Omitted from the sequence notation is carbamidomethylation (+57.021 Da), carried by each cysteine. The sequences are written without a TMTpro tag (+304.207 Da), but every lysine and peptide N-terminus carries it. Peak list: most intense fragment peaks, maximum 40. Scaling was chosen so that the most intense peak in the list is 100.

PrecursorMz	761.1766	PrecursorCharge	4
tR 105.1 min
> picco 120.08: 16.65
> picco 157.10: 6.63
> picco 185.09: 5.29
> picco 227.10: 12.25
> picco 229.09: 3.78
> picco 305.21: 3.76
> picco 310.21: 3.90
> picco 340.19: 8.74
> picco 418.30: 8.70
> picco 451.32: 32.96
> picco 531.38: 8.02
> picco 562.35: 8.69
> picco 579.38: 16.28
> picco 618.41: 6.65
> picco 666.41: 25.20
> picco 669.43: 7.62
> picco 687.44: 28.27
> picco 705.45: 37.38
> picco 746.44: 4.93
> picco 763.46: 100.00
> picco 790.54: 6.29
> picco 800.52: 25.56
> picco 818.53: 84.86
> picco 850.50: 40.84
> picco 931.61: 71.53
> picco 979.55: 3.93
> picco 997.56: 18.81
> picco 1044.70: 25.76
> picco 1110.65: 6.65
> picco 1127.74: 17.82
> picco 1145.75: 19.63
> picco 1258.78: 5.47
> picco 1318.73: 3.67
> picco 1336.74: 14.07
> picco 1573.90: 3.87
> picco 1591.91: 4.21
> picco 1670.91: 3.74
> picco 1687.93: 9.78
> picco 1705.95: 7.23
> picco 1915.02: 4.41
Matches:
#1 LLSSLLLTMSNNNPELFSPSQK 0.99
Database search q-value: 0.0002
Taxon: Rattus norvegicus
Peaks accounted for:
mz,ion
120.08,Imm-F
157.10,internal-SP-CO
185.09,internal-SP
227.10,internal-PE
229.09,internal-NN
305.21,whole tag
340.19,internal-PEL
418.30,b1
451.32,y1
531.38,b2
562.35,y2-NH3
579.38,y2
618.41,b3
666.41,y3
687.44,b4-H2O
705.45,b4
746.44,y4-NH3
763.46,y4
790.54,a5
800.52,b5-H2O
818.53,b5
850.50,y5
931.61,b6
979.55,y6-H2O
997.56,y6
1044.70,b7
1110.65,y7
1127.74,b8-H2O
1145.75,b8
1258.78,b9-H2O
1318.73,y9-H2O
1336.74,y9
1573.90,b12-H2O
1591.91,b12
1687.93,b13-H2O
1705.95,b13
1915.02,b15-NH3

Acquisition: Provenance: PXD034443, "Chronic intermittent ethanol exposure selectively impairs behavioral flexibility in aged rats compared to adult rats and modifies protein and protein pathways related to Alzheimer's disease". The biological source of the sample is Rattus norvegicus. Conditions of this sample: material: hippocampus; time: aged (70 weeks old at start); tmt mix: ethanol gavage and water gavage rats; fraction: 8. The enzyme used for digestion was trypsin. Analysis was carried out on Q Exactive HF.